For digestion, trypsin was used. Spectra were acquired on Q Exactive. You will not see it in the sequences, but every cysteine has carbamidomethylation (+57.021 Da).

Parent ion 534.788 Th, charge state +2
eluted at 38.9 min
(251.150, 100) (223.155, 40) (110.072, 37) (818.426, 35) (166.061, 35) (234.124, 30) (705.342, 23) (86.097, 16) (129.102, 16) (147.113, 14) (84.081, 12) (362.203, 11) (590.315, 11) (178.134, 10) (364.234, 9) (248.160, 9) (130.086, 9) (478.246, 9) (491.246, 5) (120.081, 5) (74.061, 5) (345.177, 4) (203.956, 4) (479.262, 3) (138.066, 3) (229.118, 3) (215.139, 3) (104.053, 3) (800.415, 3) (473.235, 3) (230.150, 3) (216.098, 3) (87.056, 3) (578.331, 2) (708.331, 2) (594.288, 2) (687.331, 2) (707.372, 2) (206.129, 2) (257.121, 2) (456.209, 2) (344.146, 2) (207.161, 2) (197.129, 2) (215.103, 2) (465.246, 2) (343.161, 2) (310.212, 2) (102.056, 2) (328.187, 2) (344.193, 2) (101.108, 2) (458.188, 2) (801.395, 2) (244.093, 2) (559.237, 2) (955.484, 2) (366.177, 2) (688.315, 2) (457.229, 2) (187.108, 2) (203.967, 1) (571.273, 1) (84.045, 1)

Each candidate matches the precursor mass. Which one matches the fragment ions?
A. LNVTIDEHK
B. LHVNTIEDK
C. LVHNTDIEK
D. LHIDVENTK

Candidate D.

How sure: almost certain, 99%
Annotated peaks: b2 (251.150), a2 (223.155), immonium H (110.072), y7 (818.426), y6 (705.342), immonium L/I (86.097), y1-H2O (129.102), y1 (147.113), immonium K-NH3 (84.081), y3 (362.203), y5 (590.315), b3 (364.234), y2 (248.160), y1-NH3 (130.086), y8²⁺ (478.246), y4 (491.246), immonium T (74.061), y3-NH3 (345.177), b4 (479.262), internal ID (229.118), y7-H2O (800.415), y4-H2O (473.235), y2-H2O (230.150), internal NT (216.098), immonium N (87.056), b5 (578.331), y6-H2O (687.331), b6 (707.372), internal DVE (344.146), internal DV (215.103), internal HIDV (465.246), internal VEN (343.161), immonium E (102.056), internal IDV (328.187), y3-H2O (344.193), immonium K (101.108), internal DVEN (458.188), y7-NH3 (801.395), internal EN (244.093), y8 (955.484), internal HID (366.177), y6-NH3 (688.315), internal IDVE (457.229), internal DV-CO (187.108), immonium E-H2O (84.045)